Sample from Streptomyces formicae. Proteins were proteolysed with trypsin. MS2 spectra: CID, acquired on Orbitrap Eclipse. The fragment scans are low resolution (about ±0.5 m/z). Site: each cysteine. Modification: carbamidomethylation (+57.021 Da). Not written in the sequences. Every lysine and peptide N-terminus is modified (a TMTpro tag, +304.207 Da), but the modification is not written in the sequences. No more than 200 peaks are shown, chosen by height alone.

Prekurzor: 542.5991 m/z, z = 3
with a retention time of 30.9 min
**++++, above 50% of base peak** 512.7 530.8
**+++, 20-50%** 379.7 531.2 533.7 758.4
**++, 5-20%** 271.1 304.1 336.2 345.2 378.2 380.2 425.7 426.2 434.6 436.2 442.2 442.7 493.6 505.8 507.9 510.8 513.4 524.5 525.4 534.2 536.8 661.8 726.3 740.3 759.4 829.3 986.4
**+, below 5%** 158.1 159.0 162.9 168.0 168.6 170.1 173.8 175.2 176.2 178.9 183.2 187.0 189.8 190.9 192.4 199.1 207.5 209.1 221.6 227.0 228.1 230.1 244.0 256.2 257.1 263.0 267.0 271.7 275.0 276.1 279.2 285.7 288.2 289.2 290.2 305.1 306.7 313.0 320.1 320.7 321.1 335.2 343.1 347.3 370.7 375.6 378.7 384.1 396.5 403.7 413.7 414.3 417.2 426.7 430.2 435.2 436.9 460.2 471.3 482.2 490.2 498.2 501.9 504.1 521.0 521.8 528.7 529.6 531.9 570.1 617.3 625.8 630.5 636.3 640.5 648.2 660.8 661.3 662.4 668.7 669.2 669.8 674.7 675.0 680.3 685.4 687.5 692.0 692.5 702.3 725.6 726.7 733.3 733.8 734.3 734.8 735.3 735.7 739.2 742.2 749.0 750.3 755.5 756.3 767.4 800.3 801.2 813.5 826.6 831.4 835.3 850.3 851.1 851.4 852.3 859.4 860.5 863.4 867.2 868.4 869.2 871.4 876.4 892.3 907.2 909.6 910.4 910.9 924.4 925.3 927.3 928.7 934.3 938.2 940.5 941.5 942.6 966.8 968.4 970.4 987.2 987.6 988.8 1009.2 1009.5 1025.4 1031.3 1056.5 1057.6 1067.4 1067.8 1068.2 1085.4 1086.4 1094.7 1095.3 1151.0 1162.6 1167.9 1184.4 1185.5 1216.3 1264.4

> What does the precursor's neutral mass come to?
Result 1624.775 Da; calc: (m/z − 1.00728) × 3.

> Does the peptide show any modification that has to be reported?
No modification to report.

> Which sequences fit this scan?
{"HVVDADDHEER": 0.99}

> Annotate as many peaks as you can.
175.2 (y1), 304.1 (y2), 685.4 (y5), 343.1 (y5^2+), 800.3 (y6), 871.4 (y7), 436.2 (y7^2+), 986.4 (y8), 1085.4 (y9), 442.2 (b1), 640.5 (b3), 755.5 (b4), 378.2 (b4^2+), 413.7 (b5^2+), 941.5 (b6), 471.3 (b6^2+), 1056.5 (b7), 661.8 (b9^2+), 534.2 (y9-18^2+), 513.4 (a2), 536.8 (precursor-18^3+), 801.2 (y6 M+1), 942.6 (b6 M+1), 1057.6 (b7 M+1), 1086.4 (y9 M+1)